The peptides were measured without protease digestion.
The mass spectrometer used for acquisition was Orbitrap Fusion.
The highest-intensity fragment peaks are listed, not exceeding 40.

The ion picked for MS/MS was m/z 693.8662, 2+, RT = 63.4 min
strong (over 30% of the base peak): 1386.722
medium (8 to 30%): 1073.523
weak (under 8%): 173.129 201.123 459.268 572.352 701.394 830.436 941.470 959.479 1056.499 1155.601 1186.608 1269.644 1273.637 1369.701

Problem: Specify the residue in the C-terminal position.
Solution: V, valine.

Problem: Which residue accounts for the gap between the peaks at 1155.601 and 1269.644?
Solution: Measured gap 114.043 versus residue mass 114.043: a match to asparagine (N).

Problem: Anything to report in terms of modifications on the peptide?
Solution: No, nothing to report.

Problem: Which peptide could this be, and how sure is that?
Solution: LSLNEEEIRANV 99%

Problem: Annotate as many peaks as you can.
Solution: 1386.722 (precursor) | 1073.523 (y9) | 830.436 (y7) | 959.479 (y8) | 1269.644 (b11) | 701.394 (y6) | 1186.608 (y10) | 572.352 (y5) | 459.268 (y4) | 1273.637 (y11) | 173.129 (a2) | 1056.499 (y9-NH3) | 201.123 (b2) | 941.470 (y8-H2O) | 1155.601 (b10)

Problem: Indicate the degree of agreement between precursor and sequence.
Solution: Compared with the calculated m/z (693.8648), the error amounts to +2.0 ppm.

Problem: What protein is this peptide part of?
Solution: Syntenin-1 (SDCBP, O00560), residues 59 to 70.